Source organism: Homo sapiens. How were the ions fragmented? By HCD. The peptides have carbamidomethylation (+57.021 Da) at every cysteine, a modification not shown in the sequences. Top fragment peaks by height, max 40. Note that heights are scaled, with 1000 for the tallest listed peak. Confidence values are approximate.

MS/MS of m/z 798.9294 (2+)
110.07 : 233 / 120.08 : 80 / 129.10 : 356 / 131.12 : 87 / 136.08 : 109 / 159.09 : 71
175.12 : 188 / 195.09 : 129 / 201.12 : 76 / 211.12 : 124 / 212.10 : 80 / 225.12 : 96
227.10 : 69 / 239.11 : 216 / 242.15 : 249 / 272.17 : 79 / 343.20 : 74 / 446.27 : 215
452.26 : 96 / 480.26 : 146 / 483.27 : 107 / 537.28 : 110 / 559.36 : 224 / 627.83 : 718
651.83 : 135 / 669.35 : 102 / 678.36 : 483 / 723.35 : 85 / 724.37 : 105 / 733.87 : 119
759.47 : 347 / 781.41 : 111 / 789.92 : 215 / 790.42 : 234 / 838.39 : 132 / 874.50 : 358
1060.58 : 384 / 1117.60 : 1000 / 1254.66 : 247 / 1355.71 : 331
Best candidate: LQTHGWDTVLGTIR
Match probability: 99%
Chemical formula: C71H113N21O21
Matched intensity: 84%
Neutral mass: 1595.844 Da
Residues the ladder does not order: L1-Q2, T8-V9, G11-I13
Marked peaks: 1117.60 (y10), 627.83 (y11(2+)), 678.36 (y12(2+)), 1060.58 (y9), 874.50 (y8), 759.47 (y7), 1355.71 (y12), 242.15 (b2), 1254.66 (y11), 790.42 (precursor-H2O(2+) M+1), 110.07 (H immonium), 559.36 (y5), 239.11 (internal TH), 789.92 (precursor-H2O(2+)), 446.27 (y4), 175.12 (y1), 480.26 (b4), 838.39 (b7), 195.09 (internal HG), 211.12 (internal TH-CO), 733.87 (y13-NH3(2+)), 537.28 (b5), 669.35 (y12-H2O(2+)), 452.26 (a4), 225.12 (b2-NH3), 723.35 (b6), 201.12 (internal TV), 343.20 (b3), 159.09 (W immonium)